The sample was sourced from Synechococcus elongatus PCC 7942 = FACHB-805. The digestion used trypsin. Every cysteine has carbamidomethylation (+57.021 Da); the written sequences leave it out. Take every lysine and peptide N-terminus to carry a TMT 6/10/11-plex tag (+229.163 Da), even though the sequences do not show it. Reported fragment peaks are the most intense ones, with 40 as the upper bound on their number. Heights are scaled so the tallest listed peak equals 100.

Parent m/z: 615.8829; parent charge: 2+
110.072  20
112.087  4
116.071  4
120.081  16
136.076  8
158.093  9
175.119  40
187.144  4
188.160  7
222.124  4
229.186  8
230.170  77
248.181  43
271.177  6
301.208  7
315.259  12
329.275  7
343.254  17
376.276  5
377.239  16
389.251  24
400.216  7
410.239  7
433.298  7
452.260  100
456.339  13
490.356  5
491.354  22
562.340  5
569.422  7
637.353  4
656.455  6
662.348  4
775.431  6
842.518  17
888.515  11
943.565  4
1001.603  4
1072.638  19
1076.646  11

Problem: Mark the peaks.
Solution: {"intact tag": 230.170, "y1": 175.119, "y3": 389.251, "b1": 343.254, "b6": 842.518, "b2": 456.339, "a1": 315.259, "y8": 888.515, "y1-NH3": 158.093, "b3": 569.422, "y2-NH3": 271.177, "b4": 656.455, "y7": 775.431, "y6": 662.348, "b7": 943.565, "imm. R-NH3": 112.087}

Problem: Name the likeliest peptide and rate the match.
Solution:
1. ILLSADTLR (prob. 0.99)

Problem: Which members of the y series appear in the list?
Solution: y1, y3, y6, y7 and y8.

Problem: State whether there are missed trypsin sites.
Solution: Missed cleavages: none.

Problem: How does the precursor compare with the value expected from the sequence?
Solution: That is an error of -2.7 ppm, since the calculated m/z is 615.8846.